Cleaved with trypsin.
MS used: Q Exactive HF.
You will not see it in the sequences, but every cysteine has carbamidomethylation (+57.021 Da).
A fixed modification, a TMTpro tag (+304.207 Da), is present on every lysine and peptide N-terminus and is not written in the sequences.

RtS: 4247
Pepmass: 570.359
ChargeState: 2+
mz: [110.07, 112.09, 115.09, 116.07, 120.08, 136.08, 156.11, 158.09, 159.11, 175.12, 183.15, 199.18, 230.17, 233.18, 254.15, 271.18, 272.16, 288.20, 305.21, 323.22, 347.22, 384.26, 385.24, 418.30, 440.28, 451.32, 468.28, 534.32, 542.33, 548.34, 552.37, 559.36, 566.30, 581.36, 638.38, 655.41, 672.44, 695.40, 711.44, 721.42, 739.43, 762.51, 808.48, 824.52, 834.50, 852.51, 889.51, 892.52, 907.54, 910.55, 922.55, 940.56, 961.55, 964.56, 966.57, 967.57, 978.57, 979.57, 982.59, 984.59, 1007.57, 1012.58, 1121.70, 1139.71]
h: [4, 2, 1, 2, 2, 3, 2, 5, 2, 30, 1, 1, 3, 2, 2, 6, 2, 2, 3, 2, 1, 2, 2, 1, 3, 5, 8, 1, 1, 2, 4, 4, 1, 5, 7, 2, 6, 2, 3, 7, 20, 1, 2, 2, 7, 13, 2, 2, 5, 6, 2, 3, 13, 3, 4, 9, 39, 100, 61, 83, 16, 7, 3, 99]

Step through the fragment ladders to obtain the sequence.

The precursor has m/z 570.359 and charge 2+, which gives a neutral mass of 1138.703 Da.

In the y series, reading runs from the C-terminus and begins at water plus a proton (19.018):
y1 175.12: +156.10 = R
y2 288.20: +113.08 = L/I
y 559.36: +271.16 = residues left unassigned
y 672.44: +113.08 = L/I
Going from the last y ion to the whole peptide (MH+): 467.27 = Y with the terminal +304.21

b ladder from the N-terminus, baseline proton = 1.007:
b1 468.28: +467.27 = Y with the terminal +304.21
b2 581.36: +113.08 = L/I
b3 638.38: +57.02 = G
b4 739.43: +101.05 = T
b5 852.51: +113.08 = L/I
What remains between the final b ion and the whole peptide (MH+, less water)? 269.19 = a gap consistent with L/I + R

Sequence matched: YLGTLLR (theoretical mass 1138.703 Da). Caveat: nothing in these steps tells L from I.

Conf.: probable, 90%
Runners-up: YIGTIIR - outside chance, 5%
Ions assigned (best match): 1139.71: p | 175.12: y(1) | 739.43: b(4) | 852.51: b(5) | 468.28: b(1) | 638.38: b(3) | 834.50: b(5)-H2O | 721.42: b(4)-H2O | 271.18: y(2)-NH3 | 672.44: y(6) | 158.09: y(1)-NH3 | 581.36: b(2) | 559.36: y(5) | 440.28: a(1) | 305.21: whole tag | 136.08: imm Y | 711.44: a(4) | 824.52: a(5) | 254.15: internal LGT-H2O | 288.20: y(2) | 112.09: imm R-NH3 | 384.26: y(3)-NH3 | 272.16: internal LGT | 655.41: y(6)-NH3 | 385.24: internal LGTL | 542.33: y(5)-NH3